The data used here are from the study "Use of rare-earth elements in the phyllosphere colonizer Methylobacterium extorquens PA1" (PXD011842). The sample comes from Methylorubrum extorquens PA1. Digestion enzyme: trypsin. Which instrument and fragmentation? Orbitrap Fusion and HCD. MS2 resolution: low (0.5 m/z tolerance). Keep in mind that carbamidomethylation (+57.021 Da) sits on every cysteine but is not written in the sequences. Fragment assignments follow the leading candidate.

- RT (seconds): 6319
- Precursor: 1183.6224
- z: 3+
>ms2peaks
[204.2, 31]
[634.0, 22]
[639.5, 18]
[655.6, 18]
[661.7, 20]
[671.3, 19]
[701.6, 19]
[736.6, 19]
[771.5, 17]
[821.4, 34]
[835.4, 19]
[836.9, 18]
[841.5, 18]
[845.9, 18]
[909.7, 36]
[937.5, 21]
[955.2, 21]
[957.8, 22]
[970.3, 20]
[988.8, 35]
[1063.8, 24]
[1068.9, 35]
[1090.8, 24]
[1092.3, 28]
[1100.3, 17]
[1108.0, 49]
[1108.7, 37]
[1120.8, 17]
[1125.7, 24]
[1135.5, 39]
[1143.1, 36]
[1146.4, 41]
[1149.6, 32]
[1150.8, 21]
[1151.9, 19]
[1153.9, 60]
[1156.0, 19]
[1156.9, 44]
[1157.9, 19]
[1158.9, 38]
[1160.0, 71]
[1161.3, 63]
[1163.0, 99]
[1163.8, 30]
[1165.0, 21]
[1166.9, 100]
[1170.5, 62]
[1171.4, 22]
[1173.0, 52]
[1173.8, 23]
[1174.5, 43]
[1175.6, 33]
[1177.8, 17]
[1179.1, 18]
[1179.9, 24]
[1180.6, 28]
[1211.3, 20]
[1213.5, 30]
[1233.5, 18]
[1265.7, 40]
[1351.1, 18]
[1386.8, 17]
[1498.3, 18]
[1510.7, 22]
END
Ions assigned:
- 204.2: y2 +GK
- 701.6: y7
- 909.7: y9 +HA
- 1265.7: y13
- 771.5: y15++ +YI
- 821.4: y16++ +V
- 671.3: y20+++
- 1063.8: y21++ +D
- 1108.0: y32+++
- 1068.9: b10
- 955.2: b18++
- 937.5: b9-H2O
Rank 1: DIPNVSEEALKNLDEAGIVYIGAEVHAGDILVGK
Confidence: fairly confident, 90%
PTMs: none
Precursor error: +1.2 ppm
Share of listed intensity explained: 18%
Bond coverage: 10 of 33
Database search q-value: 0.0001
Protein's organism: Methylorubrum extorquens
Observed mass: 3547.845 Da